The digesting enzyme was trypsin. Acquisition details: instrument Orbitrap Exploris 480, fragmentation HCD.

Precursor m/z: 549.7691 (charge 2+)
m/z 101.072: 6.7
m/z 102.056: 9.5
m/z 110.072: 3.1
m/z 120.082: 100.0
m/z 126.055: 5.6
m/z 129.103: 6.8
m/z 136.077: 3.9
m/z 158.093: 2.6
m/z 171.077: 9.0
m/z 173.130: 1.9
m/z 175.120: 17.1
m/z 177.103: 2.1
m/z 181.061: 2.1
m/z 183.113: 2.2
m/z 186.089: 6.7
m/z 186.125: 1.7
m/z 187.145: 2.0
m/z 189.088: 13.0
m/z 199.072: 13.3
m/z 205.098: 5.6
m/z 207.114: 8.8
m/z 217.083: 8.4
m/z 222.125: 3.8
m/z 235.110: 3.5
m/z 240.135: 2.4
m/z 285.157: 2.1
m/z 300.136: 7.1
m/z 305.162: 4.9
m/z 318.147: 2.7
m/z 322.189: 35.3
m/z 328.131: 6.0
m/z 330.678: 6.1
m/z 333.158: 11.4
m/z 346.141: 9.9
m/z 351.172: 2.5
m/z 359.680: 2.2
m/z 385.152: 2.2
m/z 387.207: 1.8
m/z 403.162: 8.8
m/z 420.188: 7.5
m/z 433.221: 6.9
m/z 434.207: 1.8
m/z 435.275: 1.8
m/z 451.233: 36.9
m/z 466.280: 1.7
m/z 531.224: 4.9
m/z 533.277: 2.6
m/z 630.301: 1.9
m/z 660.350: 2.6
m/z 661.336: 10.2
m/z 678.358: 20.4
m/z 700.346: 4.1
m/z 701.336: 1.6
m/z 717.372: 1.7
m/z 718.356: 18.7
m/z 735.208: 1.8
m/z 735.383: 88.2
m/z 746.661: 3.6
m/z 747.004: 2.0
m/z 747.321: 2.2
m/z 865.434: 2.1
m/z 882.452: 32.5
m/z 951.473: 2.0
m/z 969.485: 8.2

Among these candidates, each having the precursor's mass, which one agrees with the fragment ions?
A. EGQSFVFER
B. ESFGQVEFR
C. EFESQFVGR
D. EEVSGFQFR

It is B, ESFGQVEFR. Count the b and y ions that match: 3 for A, 8 for B, 2 for C and 3 for D.

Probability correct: 0.99
Assignments:
imm F 120.082
y6 735.383
y3 451.233
y2 322.189
y7 882.452
y5 678.358
y6-NH3 718.356
y1 175.120
b2-H2O 199.072
a2 189.088
int(FGQ) 333.158
y5-NH3 661.336
b3-H2O 346.141
a1 102.056
b4-H2O 403.162
int(SF-CO) 207.114
b2 217.083
y8 969.485
int(SFGQ) 420.188
y3-H2O 433.221
imm Q 101.072
int(GQ) 186.089
y5-H2O++ 330.678
int(FG) 205.098
b5-H2O 531.224
y2-NH3 305.162
int(SF) 235.110
y1-NH3 158.093
y4-NH3 533.277
y5-H2O 660.350
y6-NH3++ 359.680
int(GQV) 285.157
int(FG-CO) 177.103
y8-H2O 951.473
y3-NH3 434.207
y6-H2O 717.372